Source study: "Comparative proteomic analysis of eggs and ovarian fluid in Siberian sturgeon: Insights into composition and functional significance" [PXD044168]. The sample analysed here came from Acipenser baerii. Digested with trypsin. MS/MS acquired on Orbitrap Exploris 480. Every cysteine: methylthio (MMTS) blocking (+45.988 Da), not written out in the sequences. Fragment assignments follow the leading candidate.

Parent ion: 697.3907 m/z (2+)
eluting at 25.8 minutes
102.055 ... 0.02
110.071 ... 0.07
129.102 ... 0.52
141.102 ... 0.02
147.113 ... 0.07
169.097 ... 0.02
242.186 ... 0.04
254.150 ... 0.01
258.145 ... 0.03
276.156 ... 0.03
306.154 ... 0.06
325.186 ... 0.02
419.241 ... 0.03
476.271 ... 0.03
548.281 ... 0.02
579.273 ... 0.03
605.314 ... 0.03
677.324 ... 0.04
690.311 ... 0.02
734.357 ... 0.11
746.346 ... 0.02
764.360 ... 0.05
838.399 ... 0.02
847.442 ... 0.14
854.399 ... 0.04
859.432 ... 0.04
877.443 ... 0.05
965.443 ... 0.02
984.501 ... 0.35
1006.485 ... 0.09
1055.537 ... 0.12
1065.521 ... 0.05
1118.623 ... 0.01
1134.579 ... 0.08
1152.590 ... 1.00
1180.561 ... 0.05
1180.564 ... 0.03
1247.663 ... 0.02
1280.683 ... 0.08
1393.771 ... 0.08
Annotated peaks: y_1 at 147.11; y_2 at 276.16; y_4 at 476.27; y_5 at 605.31; y_6 at 734.36; y_7 at 847.44; y_8 at 984.50; y_9 at 1055.54; y_10 at 1152.59; y_11 at 1280.68; b_2 at 242.19; b_10 at 1118.62; b_11 at 1247.66; y_1-H2O at 129.10; y_2-H2O at 258.15; y_10-H2O at 1134.58; parent at 1393.77; internal PA-CO at 141.10; internal PA at 169.10; internal PAH at 306.15; internal PAHI at 419.24; internal PAHIE at 548.28; internal PAHIEE at 677.32; immonium E at 102.06; immonium H at 110.07
Candidates:
* LKPAHIEESLEK (prob. 0.99)
Modified residues: none
Elemental formula: C62H104N16O20
Calculated mass: 1392.7613 Da
Error: +4.0 ppm
Intensity explained: 85%
Bonds covered: 10 of 11
Neutral mass: 1392.767 Da
Cleavage: one end was not made by the enzyme
Order taken from the database: S9-L10